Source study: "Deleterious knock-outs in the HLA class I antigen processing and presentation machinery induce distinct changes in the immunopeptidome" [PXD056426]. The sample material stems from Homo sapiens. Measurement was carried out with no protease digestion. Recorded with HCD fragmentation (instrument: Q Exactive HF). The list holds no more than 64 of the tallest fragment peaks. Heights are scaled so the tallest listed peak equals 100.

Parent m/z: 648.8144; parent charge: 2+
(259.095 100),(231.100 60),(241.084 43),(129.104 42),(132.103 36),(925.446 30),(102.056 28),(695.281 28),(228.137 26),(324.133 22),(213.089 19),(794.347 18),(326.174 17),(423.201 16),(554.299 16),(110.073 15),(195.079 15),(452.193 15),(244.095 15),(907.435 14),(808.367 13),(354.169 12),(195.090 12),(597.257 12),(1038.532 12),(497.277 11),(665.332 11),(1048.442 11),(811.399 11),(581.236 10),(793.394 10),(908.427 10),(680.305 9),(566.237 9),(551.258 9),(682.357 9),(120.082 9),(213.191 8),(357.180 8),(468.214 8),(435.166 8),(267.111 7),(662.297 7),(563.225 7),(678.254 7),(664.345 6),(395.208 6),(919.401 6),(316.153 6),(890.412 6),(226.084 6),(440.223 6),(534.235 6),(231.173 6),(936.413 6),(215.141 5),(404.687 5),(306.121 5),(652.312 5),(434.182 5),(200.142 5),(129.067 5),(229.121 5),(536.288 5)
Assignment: EEINEQGHEVL
Assignment confidence: 99%
Monoisotopic mass: 1295.5994 Da | Precursor error: +11.5 ppm | Matched intensity: 68% | Bonds covered: 8 of 10 | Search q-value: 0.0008 | Protein match: DNA mismatch repair protein Mlh1 (MLH1, P40692) | Position in protein: 511-521 | Taxon: Homo sapiens | Observed mass: 1295.614 Da | Residues whose order the peaks leave open: H8-E9
Labelled peaks: 102.056 [a1] | 110.073 [imm. H] | 132.103 [y1] | 195.090 [internal-GH] | 200.142 [internal-IN-CO] | 226.084 [internal-NE-H2O] | 228.137 [internal-IN] | 229.121 [internal-EV] | 231.100 [a2] | 231.173 [y2] | 241.084 [b2-H2O] | 244.095 [internal-NE] | 259.095 [b2] | 267.111 [internal-HE] | 306.121 [internal-GHE-H2O] | 324.133 [internal-GHE] | 354.169 [b3-H2O] | 357.180 [internal-EIN] | 423.201 [internal-GHEV] | 452.193 [internal-EQGH] | 468.214 [b4-H2O] | 497.277 [y4] | 536.288 [y5-H2O] | 554.299 [y5] | 597.257 [b5-H2O] | 664.345 [y6-H2O] | 665.332 [y6-NH3] | 682.357 [y6] | 793.394 [y7-H2O] | 811.399 [y7] | 907.435 [y8-H2O] | 908.427 [y8-NH3] | 919.401 [b8-H2O] | 925.446 [y8] | 1038.532 [y9] | 1048.442 [b9-H2O]